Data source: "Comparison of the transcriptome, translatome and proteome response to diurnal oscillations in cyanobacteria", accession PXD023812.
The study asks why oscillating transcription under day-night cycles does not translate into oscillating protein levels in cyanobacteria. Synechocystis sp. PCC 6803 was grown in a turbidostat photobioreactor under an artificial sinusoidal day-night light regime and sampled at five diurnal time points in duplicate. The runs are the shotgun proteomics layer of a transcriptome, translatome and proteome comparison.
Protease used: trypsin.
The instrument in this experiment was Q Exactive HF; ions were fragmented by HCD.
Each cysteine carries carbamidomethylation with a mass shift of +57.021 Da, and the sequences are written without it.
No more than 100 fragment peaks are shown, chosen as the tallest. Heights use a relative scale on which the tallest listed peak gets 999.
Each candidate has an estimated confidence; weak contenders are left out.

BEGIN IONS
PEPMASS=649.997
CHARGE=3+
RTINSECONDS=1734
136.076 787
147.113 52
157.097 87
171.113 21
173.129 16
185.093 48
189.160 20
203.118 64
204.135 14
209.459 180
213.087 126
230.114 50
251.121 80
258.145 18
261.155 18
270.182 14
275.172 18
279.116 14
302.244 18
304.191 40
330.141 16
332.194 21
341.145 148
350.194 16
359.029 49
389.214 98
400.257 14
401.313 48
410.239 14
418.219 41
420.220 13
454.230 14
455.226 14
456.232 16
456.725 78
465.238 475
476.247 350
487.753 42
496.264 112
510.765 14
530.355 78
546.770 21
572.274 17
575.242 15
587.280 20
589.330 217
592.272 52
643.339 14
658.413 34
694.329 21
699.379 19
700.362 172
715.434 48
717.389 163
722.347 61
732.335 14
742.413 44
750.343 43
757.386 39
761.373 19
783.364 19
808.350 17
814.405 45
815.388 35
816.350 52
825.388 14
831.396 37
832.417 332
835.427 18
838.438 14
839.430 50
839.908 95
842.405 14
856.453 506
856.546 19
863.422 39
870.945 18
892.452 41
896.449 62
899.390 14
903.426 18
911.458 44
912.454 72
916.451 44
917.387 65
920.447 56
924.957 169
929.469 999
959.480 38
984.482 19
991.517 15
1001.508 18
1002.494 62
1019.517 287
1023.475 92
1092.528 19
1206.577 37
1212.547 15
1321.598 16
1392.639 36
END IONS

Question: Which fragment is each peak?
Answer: y1 at 147.113 | y2 at 275.172 | y3 at 332.194 | y4 at 389.214 | y5 at 476.247 | y6 at 589.330 | y7 at 717.389 | y8 at 832.417 | y9 at 929.469 | y9++ at 465.238 | y10 at 1092.528 | y10++ at 546.770 | y11 at 1206.577 | y12 at 1321.598 | y13 at 1392.639 | y16++ at 839.908 | y17++ at 896.449 | y18++ at 924.957 | b2 at 157.097 | b3 at 270.182 | b8 at 742.413 | b9 at 856.453 | b10 at 1019.517 | y2-NH3 at 258.145 | y5-NH3++ at 230.114 | y7-H2O at 699.379 | y7-NH3 at 700.362 | y7-H2O++ at 350.194 | y8-H2O at 814.405 | y8-NH3 at 815.388 | y9-H2O at 911.458 | y9-H2O++ at 456.232 | y9-NH3++ at 456.725 | y16-NH3++ at 831.396 | y18-NH3++ at 916.451 | b5-H2O at 410.239 | b9-H2O at 838.438 | b9-NH3 at 839.430 | b9-NH3++ at 420.220 | b10-H2O at 1001.508 | b10-NH3 at 1002.494 | a10 at 991.517 | int(GL) at 171.113 | int(PD-CO) at 185.093 | int(PD) at 213.087 | int(SGGQ) at 330.141 | int(PDQ) at 341.145 | int(LGTK) at 400.257 | int(PDQL) at 454.230 | Y immonium at 136.076

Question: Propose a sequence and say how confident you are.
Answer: VGLGTKADNYPDQLSGGQK
P(correct): 99%
Other contenders: n/a

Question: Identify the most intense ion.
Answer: m/z 929.469 corresponds to y9, i.e. the last 9 residues (PDQLSGGQK), charge 1+.

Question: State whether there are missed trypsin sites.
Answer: 1 skipped, after K6.